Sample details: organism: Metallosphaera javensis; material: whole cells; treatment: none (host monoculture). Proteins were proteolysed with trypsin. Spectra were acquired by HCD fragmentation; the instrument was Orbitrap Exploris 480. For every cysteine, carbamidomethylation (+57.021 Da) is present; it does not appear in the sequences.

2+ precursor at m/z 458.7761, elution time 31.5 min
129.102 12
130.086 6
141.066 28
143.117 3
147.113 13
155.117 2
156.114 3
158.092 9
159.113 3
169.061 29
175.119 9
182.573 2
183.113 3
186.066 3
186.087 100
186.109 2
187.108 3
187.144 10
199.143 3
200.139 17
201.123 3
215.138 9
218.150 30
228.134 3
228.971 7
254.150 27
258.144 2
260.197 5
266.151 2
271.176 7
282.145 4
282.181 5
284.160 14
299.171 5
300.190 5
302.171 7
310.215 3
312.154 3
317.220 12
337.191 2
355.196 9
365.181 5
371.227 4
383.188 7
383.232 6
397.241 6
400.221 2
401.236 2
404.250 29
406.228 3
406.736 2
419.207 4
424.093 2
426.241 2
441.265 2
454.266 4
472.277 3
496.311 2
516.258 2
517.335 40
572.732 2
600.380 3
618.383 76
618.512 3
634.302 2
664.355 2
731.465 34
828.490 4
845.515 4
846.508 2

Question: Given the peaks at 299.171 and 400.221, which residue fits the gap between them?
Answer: The residue mass of threonine (T) is 101.048, which matches the gap of 101.050.

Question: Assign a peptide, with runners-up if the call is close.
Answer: ANITLSVAK, probability 0.99

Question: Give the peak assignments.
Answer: b2 = 186.087 | y6 = 618.383 | y5 = 517.335 | y7 = 731.465 | y2 = 218.150 | b2-NH3 = 169.061 | y4 = 404.250 | y2-H2O = 200.139 | TLS-H2O internal = 284.160 | y1 = 147.113 | y3 = 317.220 | y1-H2O = 129.102 | IT-CO internal = 187.144 | IT internal = 215.138 | a2 = 158.092 | TLS internal = 302.171 | a3 = 271.176 | y1-NH3 = 130.086 | b3 = 299.171 | y3-NH3 = 300.190 | y8 = 845.515 | b3-NH3 = 282.145 | LSVA internal = 371.227 | y8-NH3 = 828.490 | SV internal = 187.108 | y2-NH3 = 201.123 | SV-CO internal = 159.113 | NI internal = 228.134 | SVA internal = 258.144 | b4 = 400.221

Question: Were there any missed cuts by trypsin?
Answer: No, none.

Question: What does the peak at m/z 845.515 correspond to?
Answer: That's y8 at m/z 845.515, in other words the last 8 residues (NITLSVAK), charge 1+.